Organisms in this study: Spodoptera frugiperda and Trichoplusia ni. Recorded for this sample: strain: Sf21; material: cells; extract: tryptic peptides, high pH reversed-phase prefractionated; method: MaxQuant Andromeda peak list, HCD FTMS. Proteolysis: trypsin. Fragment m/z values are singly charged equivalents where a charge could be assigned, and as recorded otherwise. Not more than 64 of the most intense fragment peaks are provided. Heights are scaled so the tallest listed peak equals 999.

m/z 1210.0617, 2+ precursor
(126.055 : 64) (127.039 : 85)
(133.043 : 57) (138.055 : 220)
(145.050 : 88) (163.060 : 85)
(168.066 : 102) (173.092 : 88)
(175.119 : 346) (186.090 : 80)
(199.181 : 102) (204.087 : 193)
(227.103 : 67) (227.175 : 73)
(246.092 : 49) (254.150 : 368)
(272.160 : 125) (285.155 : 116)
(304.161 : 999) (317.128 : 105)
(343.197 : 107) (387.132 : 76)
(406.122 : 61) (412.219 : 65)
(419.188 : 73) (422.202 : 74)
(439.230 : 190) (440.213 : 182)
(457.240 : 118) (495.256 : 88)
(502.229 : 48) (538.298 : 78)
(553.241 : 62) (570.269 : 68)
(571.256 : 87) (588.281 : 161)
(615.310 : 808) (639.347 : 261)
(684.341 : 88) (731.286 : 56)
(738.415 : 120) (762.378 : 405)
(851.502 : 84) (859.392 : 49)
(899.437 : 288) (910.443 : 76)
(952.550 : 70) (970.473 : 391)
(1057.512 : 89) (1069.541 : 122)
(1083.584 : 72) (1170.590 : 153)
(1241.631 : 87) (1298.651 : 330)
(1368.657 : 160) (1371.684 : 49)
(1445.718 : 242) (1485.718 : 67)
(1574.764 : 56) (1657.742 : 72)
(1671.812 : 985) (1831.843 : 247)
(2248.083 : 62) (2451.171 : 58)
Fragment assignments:
175.119 y1+
304.161 y2+
419.188 y3+
615.310 y5+
762.378 y6+
899.437 y7+
970.473 y8+
1069.541 y9+
1170.590 y10+
1241.631 y11+
1298.651 y12+
1445.718 y13+
1574.764 y14+
1671.812 y15+
1831.843 y16+
173.092 b2+
272.160 b3+
343.197 b4+
457.240 b5+
588.281 b6+
1657.742 b16+
254.150 b3-H2O+
439.230 b5-H2O+
440.213 b5-NH3+
570.269 b6-H2O+
571.256 b6-NH3+
731.286 b7-NH3+
227.103 internal PE
246.092 internal NM
285.155 internal VAN
317.128 internal ANM
387.132 internal C(cam)PE
406.122 internal NMC(cam)
502.229 internal PEFGA
133.043 Imm-C(cam)
Top hit: ATVANMC(cam)PEFGATVAHFPVDER, 0.99
Modified residues: carbamidomethylation on C7
Elemental formula: C105H159N29O33S2
Calculated mass: 2418.1097 Da
Backbone bonds with an ion: 19 of 21
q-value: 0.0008
Order taken from the database: A1-T2, P18-V19